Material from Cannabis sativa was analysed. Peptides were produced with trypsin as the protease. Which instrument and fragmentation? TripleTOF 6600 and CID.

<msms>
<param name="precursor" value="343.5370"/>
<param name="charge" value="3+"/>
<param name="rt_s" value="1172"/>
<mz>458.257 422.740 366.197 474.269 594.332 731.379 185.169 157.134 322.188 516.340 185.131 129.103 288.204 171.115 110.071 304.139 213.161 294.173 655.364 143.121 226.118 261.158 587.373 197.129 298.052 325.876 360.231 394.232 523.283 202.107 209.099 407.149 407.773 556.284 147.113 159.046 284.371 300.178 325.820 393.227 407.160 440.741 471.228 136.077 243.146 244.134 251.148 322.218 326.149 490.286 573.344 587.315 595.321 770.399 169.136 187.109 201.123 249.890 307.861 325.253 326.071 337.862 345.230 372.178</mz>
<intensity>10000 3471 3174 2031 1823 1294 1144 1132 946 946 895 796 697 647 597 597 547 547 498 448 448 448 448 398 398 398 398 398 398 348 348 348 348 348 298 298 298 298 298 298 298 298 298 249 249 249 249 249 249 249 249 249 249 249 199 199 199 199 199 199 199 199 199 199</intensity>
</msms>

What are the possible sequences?
IAIHAYVNK
Confidence: confident
Next best: -

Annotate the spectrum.
| m/z | ion |
|---|---|
| 110.07 | imm H |
| 129.10 | y1-H2O |
| 136.08 | imm Y |
| 147.11 | y1 |
| 157.13 | a2 |
| 185.13 | b2 |
| 243.15 | y2-H2O |
| 244.13 | y2-NH3 |
| 261.16 | y2 |
| 322.19 | int(AIH) |
| 337.86 | prec-NH3³⁺ |
| 360.23 | y3 |
| 366.20 | y6²⁺ |
| 393.23 | int(AIHA) |
| 422.74 | y7²⁺ |
| 458.26 | y8²⁺ |
| 523.28 | y4 |
| 594.33 | y5 |
| 731.38 | y6 |

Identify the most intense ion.
m/z 458.257 corresponds to y8²⁺, i.e. the last 8 residues (AIHAYVNK), charge 2+.